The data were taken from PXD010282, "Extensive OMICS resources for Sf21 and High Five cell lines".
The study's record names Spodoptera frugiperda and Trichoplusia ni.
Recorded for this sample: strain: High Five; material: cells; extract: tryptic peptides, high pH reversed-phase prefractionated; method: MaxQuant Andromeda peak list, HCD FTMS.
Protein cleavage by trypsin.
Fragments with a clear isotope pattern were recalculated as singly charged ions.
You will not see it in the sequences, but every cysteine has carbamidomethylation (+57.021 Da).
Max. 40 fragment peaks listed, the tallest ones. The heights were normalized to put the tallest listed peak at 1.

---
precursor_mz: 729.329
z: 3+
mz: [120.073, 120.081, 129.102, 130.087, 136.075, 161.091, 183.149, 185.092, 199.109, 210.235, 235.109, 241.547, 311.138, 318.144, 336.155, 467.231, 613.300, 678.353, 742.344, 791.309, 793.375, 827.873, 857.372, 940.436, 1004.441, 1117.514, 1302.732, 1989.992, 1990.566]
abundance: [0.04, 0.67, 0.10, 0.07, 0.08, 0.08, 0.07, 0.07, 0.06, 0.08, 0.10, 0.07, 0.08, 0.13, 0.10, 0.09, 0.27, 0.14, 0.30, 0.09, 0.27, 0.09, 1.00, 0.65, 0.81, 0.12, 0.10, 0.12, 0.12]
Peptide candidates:
1) TSFYAEQGGQIFDEGYM[Oxidation]VK | 90%
Modifications: oxidation on M17
Theoretical neutral mass: 2184.9674 Da
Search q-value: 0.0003
Protein: Alanine--tRNA ligase (LOC113501557, A0A7E5WDQ2)
Residues whose order the peaks leave open: T1-F3, Y4-Q10, G15-K19
Fragment matches: 120.081 = imm. F, 129.102 = y1-H2O, 130.087 = y1-NH3, 136.075 = imm. Y, 161.091 = a2, 235.109 = internal SF, 311.138 = internal FY, 318.144 = b3-H2O, 336.155 = b3, 613.300 = y5, 742.344 = y6, 793.375 = y7-CH4SO, 857.372 = y7, 940.436 = y8-CH4SO, 1004.441 = y8, 1117.514 = y9